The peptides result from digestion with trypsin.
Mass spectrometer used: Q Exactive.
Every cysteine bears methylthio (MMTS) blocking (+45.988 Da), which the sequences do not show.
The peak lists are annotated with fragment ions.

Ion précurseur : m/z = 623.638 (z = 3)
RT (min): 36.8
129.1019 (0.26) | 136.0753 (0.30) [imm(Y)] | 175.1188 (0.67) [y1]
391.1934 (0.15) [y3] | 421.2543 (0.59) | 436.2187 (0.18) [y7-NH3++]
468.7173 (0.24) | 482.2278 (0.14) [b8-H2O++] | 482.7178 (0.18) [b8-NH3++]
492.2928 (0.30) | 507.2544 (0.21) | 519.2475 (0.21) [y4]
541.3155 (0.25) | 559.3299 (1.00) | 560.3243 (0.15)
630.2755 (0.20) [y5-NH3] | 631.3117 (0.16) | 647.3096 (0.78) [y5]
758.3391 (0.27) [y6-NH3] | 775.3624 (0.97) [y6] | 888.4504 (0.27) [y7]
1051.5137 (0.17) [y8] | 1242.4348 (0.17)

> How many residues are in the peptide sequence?
Its length is 15 residues.

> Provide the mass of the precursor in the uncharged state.
1867.892 Da, calculated as (m/z − 1.00728) × 3.

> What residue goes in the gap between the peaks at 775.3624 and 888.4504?
The distance between the peaks is 113.0880, which fits the residue mass of leucine or isoleucine (L/I), 113.0841.

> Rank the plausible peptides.
QLSHHQSYIQQQSER
Estimated confidence: very high, 99%
Next best: none found

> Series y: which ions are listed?
y1, y3, y4, y5, y6, y7 and y8.